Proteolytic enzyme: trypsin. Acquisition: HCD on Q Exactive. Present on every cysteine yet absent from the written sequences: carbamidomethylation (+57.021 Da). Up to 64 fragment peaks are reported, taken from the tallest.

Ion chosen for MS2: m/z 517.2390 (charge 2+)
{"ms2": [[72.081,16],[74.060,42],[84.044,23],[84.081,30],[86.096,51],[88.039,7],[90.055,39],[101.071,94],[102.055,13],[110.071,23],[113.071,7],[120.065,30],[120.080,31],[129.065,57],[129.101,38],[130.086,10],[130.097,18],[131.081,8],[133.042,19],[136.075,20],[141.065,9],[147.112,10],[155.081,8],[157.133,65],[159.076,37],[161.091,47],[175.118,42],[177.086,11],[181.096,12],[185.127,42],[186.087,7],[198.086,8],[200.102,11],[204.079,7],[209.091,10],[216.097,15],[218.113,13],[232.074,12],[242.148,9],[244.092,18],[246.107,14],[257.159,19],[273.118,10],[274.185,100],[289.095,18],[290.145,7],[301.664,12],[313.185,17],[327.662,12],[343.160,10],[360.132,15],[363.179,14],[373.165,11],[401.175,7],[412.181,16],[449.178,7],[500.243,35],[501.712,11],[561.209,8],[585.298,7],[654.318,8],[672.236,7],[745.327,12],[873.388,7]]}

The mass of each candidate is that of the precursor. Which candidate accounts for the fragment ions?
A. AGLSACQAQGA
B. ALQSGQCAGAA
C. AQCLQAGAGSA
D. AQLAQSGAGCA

The peptide is ALQSGQCAGAA (B).

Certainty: 99%
Peak identities: imm Q-NH3 (84.044), imm L/I (86.096), y1 (90.055), imm Q (101.071), imm C(cam) (133.042), a2 (157.133), y2 (161.091), b2 (185.127), y3-H2O (200.102), y3 (218.113), internal QSG (273.118), internal CAG (289.095), b3 (313.185), internal QCA (360.132), internal QSGQ (401.175), y5 (449.178), b6 (585.298), b7 (745.327), b9 (873.388)